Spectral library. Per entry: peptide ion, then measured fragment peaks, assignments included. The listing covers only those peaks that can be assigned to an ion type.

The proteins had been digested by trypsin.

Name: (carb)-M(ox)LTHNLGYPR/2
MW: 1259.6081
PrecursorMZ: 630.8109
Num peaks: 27
136.076 100 imm. Y
158.092 10 y1-NH3+
175.119 62 y1+
187.145 15 internal-LT-CO
191.049 68 b1+
215.139 8 internal-LT
228.134 24 internal-NL
239.113 14 internal-TH
240.134 8 b2-CH4SO+
252.110 11 internal-HN
255.145 31 y2-NH3+
272.172 30 y2+
294.658 14 y5-NH3++
304.133 11 b2+
352.198 20 internal-LTH
420.216 11 y7-NH3++
428.725 35 y7++
435.233 8 y3+
479.250 18 y8++
492.256 51 y4+
588.309 20 y5-NH3+
605.341 39 y5+
702.357 9 y6-NH3+
719.383 95 y6+
856.442 61 y7+
957.492 38 y8+
1070.580 15 y9+
Confidence in the match: 0.90